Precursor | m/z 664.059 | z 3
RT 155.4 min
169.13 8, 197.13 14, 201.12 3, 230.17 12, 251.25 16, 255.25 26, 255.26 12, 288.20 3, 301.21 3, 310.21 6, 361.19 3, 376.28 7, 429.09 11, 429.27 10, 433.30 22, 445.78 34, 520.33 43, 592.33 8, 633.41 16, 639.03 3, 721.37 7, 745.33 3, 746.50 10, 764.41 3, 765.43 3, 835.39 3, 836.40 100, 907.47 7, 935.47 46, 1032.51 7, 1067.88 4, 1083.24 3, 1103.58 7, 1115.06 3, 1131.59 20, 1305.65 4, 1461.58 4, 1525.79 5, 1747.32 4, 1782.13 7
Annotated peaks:
int VP-28 169.13
int VP 197.13
int IS 201.12
cleaved tag 230.17
b1 301.21
int PVL 310.21
y1 376.28
b2 429.27
y2 433.30
y3 520.33
b3 592.33
y4 633.41
b4 721.37
y5 746.50
b5 836.40
a6 907.47
b6 935.47
b8 1131.59
Interpretation: (tmt)-AQYEDVPVLLISGK(tmt)
Estimated confidence: confident
Alternative assignments: n/a
Molecular formula: C86[13C]8H154N18[15N]2O26 | Calculated mass: 1989.1552 Da | Share of listed intensity explained: 67% | Cleavages seen: 12 of 13 | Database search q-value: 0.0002 | Order not shown by the fragments: P7-V8

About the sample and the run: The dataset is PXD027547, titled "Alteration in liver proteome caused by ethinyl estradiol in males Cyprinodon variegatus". Taxonomy: Cyprinodon variegatus. Recorded for this sample: run type: fraction series; material: liver; sex: male; TMT mix: 5 ethinyl estradiol 100 ng/L pools and 5 solvent control (DMSO) pools; time: 7 days exposure. Digested with trypsin. Instrument: LTQ Orbitrap Elite.